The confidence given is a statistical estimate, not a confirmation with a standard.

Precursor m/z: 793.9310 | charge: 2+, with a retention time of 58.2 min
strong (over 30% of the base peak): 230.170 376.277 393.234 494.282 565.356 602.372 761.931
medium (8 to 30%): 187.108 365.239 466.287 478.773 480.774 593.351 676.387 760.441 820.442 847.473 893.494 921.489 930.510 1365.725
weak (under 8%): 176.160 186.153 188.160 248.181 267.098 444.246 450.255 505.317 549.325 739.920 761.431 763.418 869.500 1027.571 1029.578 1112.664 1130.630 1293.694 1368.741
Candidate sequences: {"(+229.16)-YTVM(+15.99)SGTPEK(+229.16)": 0.99}
Calculated monoisotopic mass: 1585.8427 Da | Error: +3.0 ppm | Explained intensity: 78% | Bond coverage: 8 of 9 | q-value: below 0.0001
Annotation: 230.17 (cleaved tag) | 365.24 (a1) | 376.28 (y1) | 393.23 (b1) | 466.29 (a2) | 494.28 (b2) | 505.32 (y2) | 565.36 (a3) | 593.35 (b3) | 602.37 (y3) | 676.39 (b4-CH4SO) | 760.44 (y5) | 761.93 (p-CH4SO++) | 763.42 (b5-CH4SO) | 820.44 (b6-CH4SO) | 847.47 (y6) | 921.49 (b7-CH4SO) | 930.51 (y7-CH4SO) | 1029.58 (y8-CH4SO) | 1130.63 (y9-CH4SO)

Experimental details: The sample material stems from Mus musculus. Proteins were subjected to digestion with trypsin. For these measurements the instrument was Orbitrap Fusion Lumos.